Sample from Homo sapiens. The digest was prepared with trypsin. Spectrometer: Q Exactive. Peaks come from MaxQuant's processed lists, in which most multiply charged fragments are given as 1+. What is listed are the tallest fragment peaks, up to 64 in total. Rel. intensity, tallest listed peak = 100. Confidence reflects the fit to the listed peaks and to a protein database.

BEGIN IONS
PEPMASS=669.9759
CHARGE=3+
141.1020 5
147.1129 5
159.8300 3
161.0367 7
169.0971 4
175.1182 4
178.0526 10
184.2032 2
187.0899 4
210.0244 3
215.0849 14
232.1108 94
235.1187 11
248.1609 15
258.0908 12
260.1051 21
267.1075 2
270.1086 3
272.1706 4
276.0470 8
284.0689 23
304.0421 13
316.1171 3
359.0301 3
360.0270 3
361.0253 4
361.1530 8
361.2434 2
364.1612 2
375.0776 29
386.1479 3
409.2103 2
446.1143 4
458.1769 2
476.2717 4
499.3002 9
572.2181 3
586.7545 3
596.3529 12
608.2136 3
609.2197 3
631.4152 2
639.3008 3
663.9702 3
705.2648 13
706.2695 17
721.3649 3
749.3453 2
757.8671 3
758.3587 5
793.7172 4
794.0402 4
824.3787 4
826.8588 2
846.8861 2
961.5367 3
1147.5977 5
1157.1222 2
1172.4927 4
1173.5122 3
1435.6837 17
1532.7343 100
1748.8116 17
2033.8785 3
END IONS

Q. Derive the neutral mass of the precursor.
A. 2006.906 Da, calculated as (m/z − 1.00728) × 3.

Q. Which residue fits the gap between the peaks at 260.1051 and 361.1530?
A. They sit 101.0479 apart, and that matches threonine (T) (residue mass 101.0477).

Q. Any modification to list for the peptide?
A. Modified: yes (carbamidomethylation on C1, carbamidomethylation on C6 and deamidation on N13).

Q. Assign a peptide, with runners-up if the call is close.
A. C(cam)VTDPC(cam)QADTIRN(deam)DITK
Confidence: probable

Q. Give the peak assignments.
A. 147.11 y1 | 232.11 a2 | 248.16 y2 | 258.09 int(PC(cam)) | 260.11 b2 | 361.15 b3 | 361.24 y3 | 386.15 int(PC(cam)Q) | 458.18 b4-H2O | 476.27 y4 | 663.97 parent-H2O^3 | 757.87 y13-H2O^2 | 758.36 y13-NH3^2 | 824.38 y14^2 | 961.54 y8 | 1147.60 y10 | 1435.68 y12 | 1532.73 y13 | 1748.81 y15

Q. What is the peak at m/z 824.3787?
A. The ion y14^2 gives the peak at m/z 824.3787; it corresponds to the last 14 residues (DPCQADTIRNDITK), charge 2+.

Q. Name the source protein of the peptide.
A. Protein kinase C-binding protein NELL2 (NELL2, Q99435), residues 755 to 771.

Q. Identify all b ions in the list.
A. b2 and b3.